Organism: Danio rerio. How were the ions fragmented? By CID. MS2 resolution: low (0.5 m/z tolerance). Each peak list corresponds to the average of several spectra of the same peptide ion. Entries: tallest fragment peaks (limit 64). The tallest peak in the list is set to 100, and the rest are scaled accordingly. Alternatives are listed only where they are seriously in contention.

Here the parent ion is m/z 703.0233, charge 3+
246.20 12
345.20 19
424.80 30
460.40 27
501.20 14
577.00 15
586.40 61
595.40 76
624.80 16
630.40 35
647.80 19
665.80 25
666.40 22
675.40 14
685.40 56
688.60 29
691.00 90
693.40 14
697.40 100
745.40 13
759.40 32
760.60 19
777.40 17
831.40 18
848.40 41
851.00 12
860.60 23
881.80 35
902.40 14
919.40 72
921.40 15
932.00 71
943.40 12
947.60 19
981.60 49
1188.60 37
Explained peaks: y2 +VK = 246.20, y3 +V = 345.20, y7 = 759.40, y8 +T = 860.60, y9 +S = 947.60, y12 +PSG = 1188.60, y13^2 +A = 630.40, b5 = 501.20, b7 +YI = 777.40, b8 +A = 848.40, b8^2 = 424.80, b9 +A = 919.40, b9^2 = 460.40, b18^2 = 881.80, b8-NH3 = 831.40, b9-NH3 = 902.40, y14^2 or b14-H2O^2 = 665.80, precursor-H2O^3 = 697.40, y7 13C = 760.60
Candidate peptides: {"QSGVEYIAAPSGSTADEVVVK": "99%"}
Modifications: none
Chemical formula: C91H147N23O34
Calculated mass: 2106.0481 Da
Residues whose order the peaks leave open: Q1-E5, Y6-I7, P10-G12, A15-V18, V20-K21